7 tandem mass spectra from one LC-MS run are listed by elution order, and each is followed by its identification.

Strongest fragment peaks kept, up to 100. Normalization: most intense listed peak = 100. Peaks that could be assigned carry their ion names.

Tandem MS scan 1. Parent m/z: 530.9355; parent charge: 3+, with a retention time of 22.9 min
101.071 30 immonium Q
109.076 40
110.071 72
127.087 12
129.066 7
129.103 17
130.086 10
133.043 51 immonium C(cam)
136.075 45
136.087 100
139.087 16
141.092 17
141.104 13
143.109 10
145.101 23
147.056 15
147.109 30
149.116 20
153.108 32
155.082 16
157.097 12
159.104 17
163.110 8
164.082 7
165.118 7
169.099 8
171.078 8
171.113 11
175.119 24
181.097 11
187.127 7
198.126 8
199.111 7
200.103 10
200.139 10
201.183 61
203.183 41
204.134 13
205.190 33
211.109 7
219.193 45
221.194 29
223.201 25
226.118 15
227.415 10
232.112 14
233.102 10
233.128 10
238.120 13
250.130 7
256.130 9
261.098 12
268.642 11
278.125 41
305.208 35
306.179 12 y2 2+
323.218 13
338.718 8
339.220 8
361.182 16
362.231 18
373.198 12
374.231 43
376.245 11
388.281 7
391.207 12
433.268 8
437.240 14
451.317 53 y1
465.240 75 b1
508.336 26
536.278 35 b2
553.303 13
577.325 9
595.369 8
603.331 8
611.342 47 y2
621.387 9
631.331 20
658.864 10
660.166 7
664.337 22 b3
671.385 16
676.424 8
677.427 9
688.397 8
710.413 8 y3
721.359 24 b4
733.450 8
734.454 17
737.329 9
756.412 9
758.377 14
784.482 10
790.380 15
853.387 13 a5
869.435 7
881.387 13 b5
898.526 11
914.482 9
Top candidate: (+304.21)-C(+57.02)AQGC(+57.02)VC(+57.02)K(+304.21) [99%]

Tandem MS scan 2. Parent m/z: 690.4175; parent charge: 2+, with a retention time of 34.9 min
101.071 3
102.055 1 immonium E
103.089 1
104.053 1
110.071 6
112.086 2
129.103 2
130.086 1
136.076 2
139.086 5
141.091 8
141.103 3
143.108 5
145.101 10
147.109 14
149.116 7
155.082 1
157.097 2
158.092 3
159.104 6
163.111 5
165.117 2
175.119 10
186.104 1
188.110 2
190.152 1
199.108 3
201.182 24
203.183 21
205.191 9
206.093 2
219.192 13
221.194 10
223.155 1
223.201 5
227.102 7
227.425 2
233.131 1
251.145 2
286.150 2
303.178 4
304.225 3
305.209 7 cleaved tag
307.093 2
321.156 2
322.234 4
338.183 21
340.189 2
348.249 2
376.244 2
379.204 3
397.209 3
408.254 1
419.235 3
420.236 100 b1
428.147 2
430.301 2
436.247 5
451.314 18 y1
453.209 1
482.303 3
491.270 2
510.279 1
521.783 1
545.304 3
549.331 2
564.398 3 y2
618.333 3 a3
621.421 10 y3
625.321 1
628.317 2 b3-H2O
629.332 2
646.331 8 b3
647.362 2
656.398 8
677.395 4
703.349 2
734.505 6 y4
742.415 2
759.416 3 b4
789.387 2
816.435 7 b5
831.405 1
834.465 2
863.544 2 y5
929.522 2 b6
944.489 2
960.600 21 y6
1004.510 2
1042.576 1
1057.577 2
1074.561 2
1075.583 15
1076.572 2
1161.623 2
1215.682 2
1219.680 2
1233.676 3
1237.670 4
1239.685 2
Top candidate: (+304.21)-DPELGLK(+304.21) [99%]
Probable co-eluting peptide: (+304.21)-MLQHIDYR, 2+, precursor 690.37. Ions: y1 (175.119) | y2 (338.183) | y3 (453.209) | b2 (549.331) | b3 (677.395) | y5 (703.349) | y6 (831.405) | y7 (944.489)

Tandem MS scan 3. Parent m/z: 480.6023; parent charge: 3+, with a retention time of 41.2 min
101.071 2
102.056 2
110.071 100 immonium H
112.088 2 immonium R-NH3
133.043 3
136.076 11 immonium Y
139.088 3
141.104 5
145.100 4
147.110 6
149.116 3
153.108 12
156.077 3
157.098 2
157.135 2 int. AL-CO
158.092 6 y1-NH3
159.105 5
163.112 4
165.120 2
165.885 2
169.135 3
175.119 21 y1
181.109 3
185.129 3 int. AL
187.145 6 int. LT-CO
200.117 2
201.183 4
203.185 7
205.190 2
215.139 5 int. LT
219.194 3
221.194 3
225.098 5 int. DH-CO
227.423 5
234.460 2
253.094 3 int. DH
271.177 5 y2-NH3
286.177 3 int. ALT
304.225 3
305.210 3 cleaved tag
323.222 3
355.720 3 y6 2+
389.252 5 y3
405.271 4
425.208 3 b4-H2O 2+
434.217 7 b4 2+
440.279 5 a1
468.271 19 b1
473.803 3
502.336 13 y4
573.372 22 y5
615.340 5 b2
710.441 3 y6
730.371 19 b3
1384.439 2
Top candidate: (+304.21)-YFDHALTLR [99%]

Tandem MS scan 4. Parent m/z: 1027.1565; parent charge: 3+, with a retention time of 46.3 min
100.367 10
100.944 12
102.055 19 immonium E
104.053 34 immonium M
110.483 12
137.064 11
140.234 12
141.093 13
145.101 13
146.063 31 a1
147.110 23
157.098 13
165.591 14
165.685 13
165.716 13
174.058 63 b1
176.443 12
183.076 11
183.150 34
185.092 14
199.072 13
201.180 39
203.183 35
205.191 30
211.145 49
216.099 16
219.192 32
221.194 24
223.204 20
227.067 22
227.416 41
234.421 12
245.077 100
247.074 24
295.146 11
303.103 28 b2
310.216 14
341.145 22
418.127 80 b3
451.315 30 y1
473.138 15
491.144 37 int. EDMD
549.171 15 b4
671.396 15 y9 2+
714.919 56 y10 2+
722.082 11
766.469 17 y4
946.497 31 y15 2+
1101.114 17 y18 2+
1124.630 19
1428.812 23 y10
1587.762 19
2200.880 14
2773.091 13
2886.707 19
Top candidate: (+42.01)-MEDMDQSPLVSSSSDSPPRPQPAFK(+304.21) [90%]

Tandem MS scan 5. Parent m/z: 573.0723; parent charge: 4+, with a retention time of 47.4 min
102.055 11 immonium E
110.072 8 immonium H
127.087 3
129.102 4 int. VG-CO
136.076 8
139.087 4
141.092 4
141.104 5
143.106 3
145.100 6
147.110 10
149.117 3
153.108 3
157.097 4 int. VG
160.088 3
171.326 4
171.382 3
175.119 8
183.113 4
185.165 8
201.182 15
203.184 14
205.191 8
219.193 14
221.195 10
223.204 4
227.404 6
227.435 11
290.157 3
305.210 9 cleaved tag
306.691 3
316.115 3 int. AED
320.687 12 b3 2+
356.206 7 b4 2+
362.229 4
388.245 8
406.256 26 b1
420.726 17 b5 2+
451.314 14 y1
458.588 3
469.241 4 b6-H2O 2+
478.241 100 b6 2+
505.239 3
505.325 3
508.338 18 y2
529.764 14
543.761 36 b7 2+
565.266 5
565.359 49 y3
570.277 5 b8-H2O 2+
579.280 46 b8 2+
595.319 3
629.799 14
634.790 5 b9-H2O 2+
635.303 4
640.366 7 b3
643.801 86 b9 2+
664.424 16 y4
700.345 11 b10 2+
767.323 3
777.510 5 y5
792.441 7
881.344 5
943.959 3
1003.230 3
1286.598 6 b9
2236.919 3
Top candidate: (+304.21)-TPHAEDMAELIIVGGK(+304.21) [99%]

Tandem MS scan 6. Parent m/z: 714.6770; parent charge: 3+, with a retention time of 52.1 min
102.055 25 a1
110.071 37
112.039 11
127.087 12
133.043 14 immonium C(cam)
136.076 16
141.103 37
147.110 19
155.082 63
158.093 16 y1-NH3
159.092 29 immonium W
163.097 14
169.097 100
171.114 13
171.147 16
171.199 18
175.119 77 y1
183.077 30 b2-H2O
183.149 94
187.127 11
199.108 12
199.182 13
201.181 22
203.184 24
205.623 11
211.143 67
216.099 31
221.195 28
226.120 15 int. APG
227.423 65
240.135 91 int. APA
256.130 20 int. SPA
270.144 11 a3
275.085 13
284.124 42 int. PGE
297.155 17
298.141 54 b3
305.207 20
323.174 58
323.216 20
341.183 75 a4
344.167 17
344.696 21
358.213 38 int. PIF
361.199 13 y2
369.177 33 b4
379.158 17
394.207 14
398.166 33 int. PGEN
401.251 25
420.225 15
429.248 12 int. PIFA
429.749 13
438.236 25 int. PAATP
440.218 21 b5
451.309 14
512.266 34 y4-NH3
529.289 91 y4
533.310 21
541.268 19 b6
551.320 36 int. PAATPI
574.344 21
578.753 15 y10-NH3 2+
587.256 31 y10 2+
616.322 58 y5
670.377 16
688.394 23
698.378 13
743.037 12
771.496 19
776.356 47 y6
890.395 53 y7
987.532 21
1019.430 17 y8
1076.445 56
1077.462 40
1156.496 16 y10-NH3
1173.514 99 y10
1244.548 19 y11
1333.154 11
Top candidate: (+42.01)-SAPAATPIFAPGENC(+57.02)SPAWR [90%]

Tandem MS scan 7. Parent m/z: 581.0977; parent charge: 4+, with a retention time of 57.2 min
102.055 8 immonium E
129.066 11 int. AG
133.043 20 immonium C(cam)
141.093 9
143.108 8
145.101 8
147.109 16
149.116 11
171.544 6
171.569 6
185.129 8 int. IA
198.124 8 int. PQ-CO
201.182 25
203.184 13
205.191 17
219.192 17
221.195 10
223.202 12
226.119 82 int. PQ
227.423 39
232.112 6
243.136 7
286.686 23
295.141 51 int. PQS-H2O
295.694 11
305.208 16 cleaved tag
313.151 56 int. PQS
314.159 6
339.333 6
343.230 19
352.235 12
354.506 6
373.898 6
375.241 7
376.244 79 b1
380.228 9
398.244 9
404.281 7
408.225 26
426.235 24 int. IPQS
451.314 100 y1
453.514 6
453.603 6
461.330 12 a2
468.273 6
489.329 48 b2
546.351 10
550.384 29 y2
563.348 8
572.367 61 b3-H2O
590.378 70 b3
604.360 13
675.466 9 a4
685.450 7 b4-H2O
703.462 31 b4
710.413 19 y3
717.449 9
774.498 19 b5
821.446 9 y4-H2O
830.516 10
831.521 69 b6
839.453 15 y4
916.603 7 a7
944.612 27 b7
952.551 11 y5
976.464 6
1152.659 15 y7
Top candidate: (+304.21)-AITIAGIPQSIIEC(+57.02)VK(+304.21) [99%]

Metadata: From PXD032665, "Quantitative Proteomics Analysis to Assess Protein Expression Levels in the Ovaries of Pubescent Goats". The sample is from Capra hircus. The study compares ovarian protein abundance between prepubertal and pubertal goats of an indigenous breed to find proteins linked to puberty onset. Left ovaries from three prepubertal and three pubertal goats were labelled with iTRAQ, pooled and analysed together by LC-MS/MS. Recorded for this sample: strain: Anhui white goat; material: ovary; itraq mix: prepubertal and pubertal ovaries. Protease used: trypsin. Analysis was carried out on Q Exactive HF.